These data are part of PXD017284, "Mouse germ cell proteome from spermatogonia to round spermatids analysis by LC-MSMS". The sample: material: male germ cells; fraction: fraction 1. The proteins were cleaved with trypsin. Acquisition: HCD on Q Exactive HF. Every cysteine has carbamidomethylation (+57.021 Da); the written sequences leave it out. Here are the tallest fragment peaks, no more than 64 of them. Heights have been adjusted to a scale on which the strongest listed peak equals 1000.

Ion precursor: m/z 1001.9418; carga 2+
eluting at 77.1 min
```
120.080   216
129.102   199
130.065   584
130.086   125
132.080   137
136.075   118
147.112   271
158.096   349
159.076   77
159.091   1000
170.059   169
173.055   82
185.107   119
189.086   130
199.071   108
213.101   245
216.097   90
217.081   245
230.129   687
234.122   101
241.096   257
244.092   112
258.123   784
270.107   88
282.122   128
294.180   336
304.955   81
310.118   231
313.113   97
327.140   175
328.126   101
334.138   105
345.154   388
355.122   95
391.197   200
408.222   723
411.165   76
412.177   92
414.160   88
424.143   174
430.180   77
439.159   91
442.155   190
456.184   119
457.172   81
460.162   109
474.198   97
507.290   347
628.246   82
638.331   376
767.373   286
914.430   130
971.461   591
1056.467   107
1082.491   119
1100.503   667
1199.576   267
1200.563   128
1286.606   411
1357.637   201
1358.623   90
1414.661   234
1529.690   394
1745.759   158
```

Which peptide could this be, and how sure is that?
WASEN[+0.9840]GASVEGFEMVNFK
Match probability: 0.99

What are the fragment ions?
imm(W) = 159.091, b2 = 258.123, y3 = 408.222, a2 = 230.129, y9 = 1100.503, y8 = 971.461, y11 = 1286.606, y14 = 1529.690, b3 = 345.154, y5 = 638.331, y4 = 507.290, y2 = 294.180, y6 = 767.373, y1 = 147.112, y10 = 1199.576, int SE = 217.081, y13 = 1414.661, imm(F) = 120.080, y12 = 1357.637, y3-NH3 = 391.197, y1-H2O = 129.102, b3-H2O = 327.140, y16 = 1745.759, int SE-CO = 189.086, y1-NH3 = 130.086, y9-H2O = 1082.491, b4-H2O = 456.184, int N[+0.9840]GA = 244.092, int SE-H2O = 199.071, int EGF = 334.138, b4 = 474.198, int GAS = 216.097, int N[+0.9840]G = 173.055, int AS = 159.076

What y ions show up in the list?
y1, y2, y3, y4, y5, y6, y8, y9, y10, y11, y12, y13, y14 and y16.

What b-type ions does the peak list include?
b2, b3 and b4.

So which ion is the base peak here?
m/z 159.091 is assigned as imm(W), that is, the immonium ion of tryptophan.